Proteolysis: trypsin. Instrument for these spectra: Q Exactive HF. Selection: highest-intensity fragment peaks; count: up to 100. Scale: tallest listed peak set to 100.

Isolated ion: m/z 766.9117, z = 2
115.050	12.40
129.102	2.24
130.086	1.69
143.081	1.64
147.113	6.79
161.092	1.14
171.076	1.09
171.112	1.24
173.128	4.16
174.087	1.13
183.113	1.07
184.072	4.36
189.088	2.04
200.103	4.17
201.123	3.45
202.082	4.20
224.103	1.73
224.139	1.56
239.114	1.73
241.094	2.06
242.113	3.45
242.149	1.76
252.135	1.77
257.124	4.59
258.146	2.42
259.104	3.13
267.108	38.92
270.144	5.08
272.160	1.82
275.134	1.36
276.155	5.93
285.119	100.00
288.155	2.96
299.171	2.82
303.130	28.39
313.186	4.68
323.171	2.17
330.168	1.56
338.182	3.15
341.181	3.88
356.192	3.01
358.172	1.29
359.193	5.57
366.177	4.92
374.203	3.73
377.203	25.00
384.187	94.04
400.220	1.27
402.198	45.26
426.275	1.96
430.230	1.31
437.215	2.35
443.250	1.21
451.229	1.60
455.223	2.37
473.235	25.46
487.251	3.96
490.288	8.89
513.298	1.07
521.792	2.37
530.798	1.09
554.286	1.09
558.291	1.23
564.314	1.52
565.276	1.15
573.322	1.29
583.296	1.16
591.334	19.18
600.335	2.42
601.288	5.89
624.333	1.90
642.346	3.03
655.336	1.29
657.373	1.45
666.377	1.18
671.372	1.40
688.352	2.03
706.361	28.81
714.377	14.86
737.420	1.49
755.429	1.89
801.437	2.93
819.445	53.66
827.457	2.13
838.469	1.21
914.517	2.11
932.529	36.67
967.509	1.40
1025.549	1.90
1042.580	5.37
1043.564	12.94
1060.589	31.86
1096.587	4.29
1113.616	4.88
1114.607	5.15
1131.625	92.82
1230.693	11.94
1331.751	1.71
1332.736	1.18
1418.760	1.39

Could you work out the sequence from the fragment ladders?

The precursor is at m/z 766.9117, its charge is 2+, and its neutral mass is 1531.809 Da.

y series from the C-terminal end, starting value H2O + H+ (19.018):
y1 147.113: +128.095 = K
y2 276.155: +129.042 = E
y3 377.203: +101.048 = T
y4 490.288: +113.085 = L/I
y5 591.334: +101.046 = T
y6 706.361: +115.027 = D
y7 819.445: +113.084 = L/I
y8 932.529: +113.084 = L/I
y9 1060.589: +128.060 = Q
y10 1131.625: +71.036 = A
y11 1230.693: +99.068 = V
y12 1331.751: +101.058 = T
Going from the last y ion to the whole peptide (MH+): 201.07 = maybe N + S; order not shown

The b ions, taken from the N-terminus, build up from a proton (1.007):
b ion 115.050: +114.043 = a gap consistent with N, or G + G
b ion 202.082: +87.032 = S
b ion 303.130: +101.048 = T
b ion 402.198: +99.068 = V
b ion 473.235: +71.037 = A
b ion 601.288: +128.053 = Q
b ion 714.377: +113.089 = L/I
b ion 827.457: +113.080 = L/I

From these steps alone: [114.043 Da]STVAQLLDTLTEK. L = Leu or Ile.

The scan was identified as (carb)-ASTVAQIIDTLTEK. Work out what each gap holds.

- (carb)-A: calculated 114.043, observed 114.043
The peptide's calculated mass is 1531.809 Da.

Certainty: 90%
Matched peaks: 147.113 (y1), 276.155 (y2), 377.203 (y3), 490.288 (y4), 591.334 (y5), 706.361 (y6), 819.445 (y7), 932.529 (y8), 1060.589 (y9), 530.798 (y9^2), 1131.625 (y10), 1230.693 (y11), 1331.751 (y12), 666.377 (y12^2), 1418.760 (y13), 115.050 (b1), 202.082 (b2), 303.130 (b3), 402.198 (b4), 473.235 (b5), 601.288 (b6), 714.377 (b7), 827.457 (b8), 129.102 (y1-H2O), 130.086 (y1-NH3), 258.146 (y2-H2O), 359.193 (y3-H2O), 573.322 (y5-H2O), 688.352 (y6-H2O), 801.437 (y7-H2O), 914.517 (y8-H2O), 1042.580 (y9-H2O), 1043.564 (y9-NH3), 521.792 (y9-H2O^2), 1113.616 (y10-H2O), 1114.607 (y10-NH3), 657.373 (y12-H2O^2), 184.072 (b2-H2O), 285.119 (b3-H2O), 384.187 (b4-H2O), 455.223 (b5-H2O), 174.087 (a2), 275.134 (a3), 374.203 (a4), 161.092 (int(ST-CO)), 171.076 (int(ST-H2O)), 171.112 (int(VA)), 173.128 (int(TV-CO)), 183.113 (int(TV-H2O)), 189.088 (int(ST)), 200.103 (int(AQ)), 201.123 (int(TV)), 242.149 (int(QI)), 270.144 (int(STV-H2O)), 272.160 (int(TVA)), 288.155 (int(STV)), 299.171 (int(VAQ)), 313.186 (int(AQI)), 330.168 (int(IDT)), 400.220 (int(TVAQ)), 443.250 (int(IIDT))